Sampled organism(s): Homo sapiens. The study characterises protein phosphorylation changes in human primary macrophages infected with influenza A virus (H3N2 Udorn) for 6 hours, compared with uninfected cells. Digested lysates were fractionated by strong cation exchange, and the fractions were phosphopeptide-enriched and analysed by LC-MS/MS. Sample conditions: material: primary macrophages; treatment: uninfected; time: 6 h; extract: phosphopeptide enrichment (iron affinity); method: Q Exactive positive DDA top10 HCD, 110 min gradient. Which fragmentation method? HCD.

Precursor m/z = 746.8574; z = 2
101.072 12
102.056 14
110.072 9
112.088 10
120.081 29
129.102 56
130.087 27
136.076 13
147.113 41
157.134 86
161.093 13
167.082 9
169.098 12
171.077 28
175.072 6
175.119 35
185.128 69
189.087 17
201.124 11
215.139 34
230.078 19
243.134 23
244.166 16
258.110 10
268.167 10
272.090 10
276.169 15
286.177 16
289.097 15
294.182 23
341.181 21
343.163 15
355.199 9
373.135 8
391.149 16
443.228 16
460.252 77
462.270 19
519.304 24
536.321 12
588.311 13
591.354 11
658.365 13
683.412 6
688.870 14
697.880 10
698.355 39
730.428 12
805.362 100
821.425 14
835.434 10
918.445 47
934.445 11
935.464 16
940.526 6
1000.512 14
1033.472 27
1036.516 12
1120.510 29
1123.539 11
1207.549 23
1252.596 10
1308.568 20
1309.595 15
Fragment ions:
imm(Q) 101.07
y1-H2O 102.06
imm(R-NH3) 112.09
a2 157.13
internal TS-CO 161.09
internal TS-H2O 171.08
internal SS 175.07
b2 185.13
internal TS 189.09
internal LT 215.14
b3-H2O 268.17
y2 276.17
b3 286.18
internal C(+57.02)Q 289.10
b4-H2O 355.20
internal TSSD 391.15
y4-NH3 443.23
y4 460.25
y5 588.31
y7 805.36
y8 918.45
b10 1033.47
y10 1120.51
y11 1207.55
y12 1308.57
Proposed peptide: ALTSSDLGC(+57.02)QPSRT [near certain, 99%]
Modified residues: carbamidomethylation on C9
Formula: C59H101N19O24S
Precursor mass error: +1.0 ppm
Share of listed intensity explained: 52%
Neutral mass: 1491.700 Da